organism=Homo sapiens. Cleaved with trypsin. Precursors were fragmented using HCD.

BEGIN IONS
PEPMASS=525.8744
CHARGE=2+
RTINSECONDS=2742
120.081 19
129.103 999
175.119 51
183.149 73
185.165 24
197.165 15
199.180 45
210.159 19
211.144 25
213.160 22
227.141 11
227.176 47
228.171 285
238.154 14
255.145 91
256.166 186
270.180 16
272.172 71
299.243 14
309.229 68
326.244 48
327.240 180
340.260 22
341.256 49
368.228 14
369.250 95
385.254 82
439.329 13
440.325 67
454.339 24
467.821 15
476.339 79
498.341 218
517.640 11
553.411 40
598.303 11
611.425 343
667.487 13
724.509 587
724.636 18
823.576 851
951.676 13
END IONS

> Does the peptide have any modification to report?
No, none to report.

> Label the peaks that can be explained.
175.119 -> y(1), 185.165 -> internal VI-28, 199.180 -> internal IL-28, 210.159 -> b(2)-18, 211.144 -> b(2)-17, 213.160 -> internal VI, 227.176 -> internal IL, 228.171 -> b(2), 255.145 -> y(2)-17, 272.172 -> y(2), 299.243 -> a(3), 309.229 -> b(3)-18, 326.244 -> internal VIL, 327.240 -> b(3), 340.260 -> internal ILL, 341.256 -> internal KVI, 368.228 -> y(3)-17, 385.254 -> y(3), 439.329 -> internal VILL, 440.325 -> b(4), 454.339 -> internal KVIL, 467.821 -> y(8)-17^2, 476.339 -> y(8)^2, 498.341 -> y(4), 553.411 -> b(5), 611.425 -> y(5), 724.509 -> y(6), 823.576 -> y(7), 951.676 -> y(8)

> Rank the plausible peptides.
VKVILLLPR (prob. 99%)

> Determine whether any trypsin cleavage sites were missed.
The sequence shows 1: after K2.